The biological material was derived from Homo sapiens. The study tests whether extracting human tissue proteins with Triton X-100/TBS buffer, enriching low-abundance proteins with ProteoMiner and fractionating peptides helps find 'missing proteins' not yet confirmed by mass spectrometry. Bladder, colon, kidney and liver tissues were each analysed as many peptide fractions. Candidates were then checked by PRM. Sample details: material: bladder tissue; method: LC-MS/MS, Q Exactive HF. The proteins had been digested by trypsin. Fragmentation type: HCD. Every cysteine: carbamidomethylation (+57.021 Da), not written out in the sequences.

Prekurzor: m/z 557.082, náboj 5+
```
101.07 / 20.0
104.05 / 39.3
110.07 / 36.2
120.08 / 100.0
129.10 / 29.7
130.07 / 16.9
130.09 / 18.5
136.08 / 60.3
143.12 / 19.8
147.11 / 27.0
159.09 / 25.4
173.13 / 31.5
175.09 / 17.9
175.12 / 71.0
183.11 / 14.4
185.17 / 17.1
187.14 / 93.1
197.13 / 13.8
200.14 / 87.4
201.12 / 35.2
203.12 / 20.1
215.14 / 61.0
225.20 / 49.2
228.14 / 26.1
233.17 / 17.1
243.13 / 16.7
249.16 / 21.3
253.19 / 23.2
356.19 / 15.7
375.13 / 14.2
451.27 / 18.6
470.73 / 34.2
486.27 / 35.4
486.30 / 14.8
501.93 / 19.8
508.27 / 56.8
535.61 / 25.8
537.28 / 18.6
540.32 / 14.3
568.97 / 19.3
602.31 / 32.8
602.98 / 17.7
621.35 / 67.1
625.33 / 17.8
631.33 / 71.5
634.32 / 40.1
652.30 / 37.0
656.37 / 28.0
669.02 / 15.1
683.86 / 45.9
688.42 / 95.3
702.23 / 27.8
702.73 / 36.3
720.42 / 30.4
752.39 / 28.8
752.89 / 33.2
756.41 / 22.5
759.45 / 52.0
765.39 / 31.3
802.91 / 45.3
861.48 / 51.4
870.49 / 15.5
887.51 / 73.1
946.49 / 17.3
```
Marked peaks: 175.12: y1 +R, 470.73: y7++, 634.32: y10++ +IVD, 683.86: y11++ +V, 752.39: y12++ +H, 501.93: y12+++, 802.91: y13++ +T, 535.61: y13+++, 602.31: y15+++ +TV, 946.49: y16++ +S, 631.33: y16+++, 669.02: y17+++ +L, 215.14: b2 +TL, 197.13: b2-H2O, 187.14: a2, 375.13: MAGD internal, 104.05: M immonium, 110.07: H immonium, 752.89: y12++ isotope
Proposed sequence: TLMAGDSTLSTVTHVIVDEVHERDR (90%)
Modifications: none
Share of listed intensity explained: 33%
Bonds covered: 10 of 24
Taxon: Homo sapiens
Observed mass: 2780.374 Da